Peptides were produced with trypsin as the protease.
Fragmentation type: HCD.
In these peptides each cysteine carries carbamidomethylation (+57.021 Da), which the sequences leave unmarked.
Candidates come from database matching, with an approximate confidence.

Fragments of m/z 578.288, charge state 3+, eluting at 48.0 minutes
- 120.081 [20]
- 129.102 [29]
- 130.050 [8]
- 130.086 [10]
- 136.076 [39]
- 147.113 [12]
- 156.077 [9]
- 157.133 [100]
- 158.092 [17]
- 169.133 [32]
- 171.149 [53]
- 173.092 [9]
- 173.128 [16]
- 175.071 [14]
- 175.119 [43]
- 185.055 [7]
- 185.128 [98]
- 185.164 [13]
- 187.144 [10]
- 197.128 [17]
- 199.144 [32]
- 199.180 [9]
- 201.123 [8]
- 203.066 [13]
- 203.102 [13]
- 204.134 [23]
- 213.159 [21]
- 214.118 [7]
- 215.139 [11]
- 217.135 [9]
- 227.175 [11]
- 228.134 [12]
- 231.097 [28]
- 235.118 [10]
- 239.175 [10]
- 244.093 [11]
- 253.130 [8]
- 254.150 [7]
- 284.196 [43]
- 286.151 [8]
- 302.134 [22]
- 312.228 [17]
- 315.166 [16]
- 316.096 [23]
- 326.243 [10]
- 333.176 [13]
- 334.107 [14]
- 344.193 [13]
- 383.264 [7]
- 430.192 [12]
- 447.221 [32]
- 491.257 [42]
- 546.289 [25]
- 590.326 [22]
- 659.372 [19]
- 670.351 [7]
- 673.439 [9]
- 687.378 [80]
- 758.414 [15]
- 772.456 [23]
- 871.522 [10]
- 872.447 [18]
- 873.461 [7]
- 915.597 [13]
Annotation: 175.12 [y1+ +R], 491.26 [y4+ +STQ], 590.33 [y5+ +V], 687.38 [y6+ +P], 344.19 [y6++], 758.41 [y7+ +A], 203.07 [b2+ +DS], 334.11 [b3+ +M], 158.09 [y1-NH3+], 286.15 [y2-NH3+], 670.35 [y6-NH3+], 185.06 [b2-H2O+], 316.10 [b3-H2O+], 175.07 [a2+], 302.13 [int(TEA)]
ID: DSMITEALNAPVSTQR
P(correct): 0.99
Modified residues: none; Intensity explained: 26%; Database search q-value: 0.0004; Order taken from the database: D1-S2, I4-N9, S13-Q15
Probable second peptide in the scan: AIVVLLVNEGK (2+), giving 147.11 [y1+], 185.13 [b2+], 204.13 [y2+], 284.20 [b3+], 333.18 [y3+], 383.26 [b4+], 447.22 [y4+], 546.29 [y5+], 659.37 [y6+], 772.46 [y7+], 871.52 [y8+]